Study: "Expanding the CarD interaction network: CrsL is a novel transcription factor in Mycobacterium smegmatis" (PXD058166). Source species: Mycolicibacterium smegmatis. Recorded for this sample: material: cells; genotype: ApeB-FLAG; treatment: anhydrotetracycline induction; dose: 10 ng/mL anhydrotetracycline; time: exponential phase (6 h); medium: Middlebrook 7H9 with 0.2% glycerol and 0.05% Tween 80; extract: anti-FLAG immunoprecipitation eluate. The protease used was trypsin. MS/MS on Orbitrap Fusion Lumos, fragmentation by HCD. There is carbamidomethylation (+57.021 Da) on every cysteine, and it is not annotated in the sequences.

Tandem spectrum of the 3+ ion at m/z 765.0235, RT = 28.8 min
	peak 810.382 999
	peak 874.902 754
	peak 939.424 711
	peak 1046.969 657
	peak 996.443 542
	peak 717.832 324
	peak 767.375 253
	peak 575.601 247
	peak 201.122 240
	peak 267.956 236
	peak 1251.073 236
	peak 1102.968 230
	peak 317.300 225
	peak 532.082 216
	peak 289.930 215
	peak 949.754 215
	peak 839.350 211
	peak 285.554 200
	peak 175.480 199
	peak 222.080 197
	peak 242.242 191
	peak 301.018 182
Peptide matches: {"VTTNEESVESQVAAASDERDR": "strong"}
Formula: C90H149N29O41
Calculated mass: 2292.0466 Da
Error: +0.9 ppm
Explained intensity: 52%
Backbone bonds with an ion: 5 of 20
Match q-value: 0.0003
Species: Mycolicibacterium smegmatis
Measured neutral mass: 2292.049 Da
Fragment ions:
	peak 810.382 999 <y15(2+)>
	peak 874.902 754 <y16(2+)>
	peak 939.424 711 <y17(2+)>
	peak 1046.969 657 <y19(2+)>
	peak 996.443 542 <y18(2+)>
	peak 717.832 324 <unknown>
	peak 767.375 253 <unknown>
	peak 575.601 247 <unknown>
	peak 201.122 240 <b2>
	peak 267.956 236 <unknown>
	peak 1251.073 236 <unknown>
	peak 1102.968 230 <unknown>
	peak 317.300 225 <unknown>
	peak 532.082 216 <unknown>
	peak 289.930 215 <unknown>
	peak 949.754 215 <unknown>
	peak 839.350 211 <unknown>
	peak 285.554 200 <unknown>
	peak 175.480 199 <unknown>
	peak 222.080 197 <unknown>
	peak 242.242 191 <unknown>
	peak 301.018 182 <unknown>